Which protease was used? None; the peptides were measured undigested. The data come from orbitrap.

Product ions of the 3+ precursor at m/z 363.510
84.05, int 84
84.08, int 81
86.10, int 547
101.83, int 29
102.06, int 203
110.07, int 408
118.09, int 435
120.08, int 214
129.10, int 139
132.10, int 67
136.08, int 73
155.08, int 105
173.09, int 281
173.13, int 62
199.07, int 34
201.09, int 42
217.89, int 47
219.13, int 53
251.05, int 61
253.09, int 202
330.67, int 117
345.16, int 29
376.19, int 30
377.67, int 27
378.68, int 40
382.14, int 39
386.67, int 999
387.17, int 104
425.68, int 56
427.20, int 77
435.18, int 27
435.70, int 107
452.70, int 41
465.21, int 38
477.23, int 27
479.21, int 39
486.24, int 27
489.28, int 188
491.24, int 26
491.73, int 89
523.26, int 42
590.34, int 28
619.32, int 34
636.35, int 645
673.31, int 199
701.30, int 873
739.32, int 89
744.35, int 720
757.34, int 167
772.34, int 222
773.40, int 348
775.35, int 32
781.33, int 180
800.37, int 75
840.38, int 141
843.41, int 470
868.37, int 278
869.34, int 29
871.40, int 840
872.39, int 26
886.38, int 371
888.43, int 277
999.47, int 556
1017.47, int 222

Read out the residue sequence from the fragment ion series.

Precursor neutral mass is 1087.508 Da (m/z 363.510, charge state 3+).

Starting from water plus a proton (19.018), the y series reads from the C-terminus:
y1 132.10: +113.08 = L/I
y2 219.13: +87.03 = S
y4 489.28: +270.15 = possibly N + R (order not shown)
y5 636.35: +147.07 = F
y6 773.40: +137.05 = H
y7 888.43: +115.03 = D
y8 1017.47: +129.04 = E
Subtracting the last y ion from MH+: 71.05 = A

Partial sequence: AEDHF[270.15]SL. I and L are not distinguished.

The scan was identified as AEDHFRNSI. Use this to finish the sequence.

270.15 Da is RN, whose residues add up to 270.144.
Total: 1087.505 Da calculated, 1087.508 Da from the precursor.

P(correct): 99%
Peak identities:
| m/z | ion |
|---|---|
| 871.40 | y7-NH3 |
| 636.35 | y5 |
| 999.47 | y8-H2O |
| 86.10 | immonium L/I |
| 110.07 | immonium H |
| 773.40 | y6 |
| 173.09 | a2 |
| 888.43 | y7 |
| 1017.47 | y8 |
| 120.08 | immonium F |
| 102.06 | immonium E |
| 253.09 | internal DH |
| 489.28 | y4 |
| 435.70 | b7++ |
| 739.32 | b6-NH3 |
| 84.05 | immonium E-H2O |
| 132.10 | y1 |
| 219.13 | y2 |
| 201.09 | b2 |
| 479.21 | b8++ |
| 382.14 | internal EDH |
| 619.32 | y5-NH3 |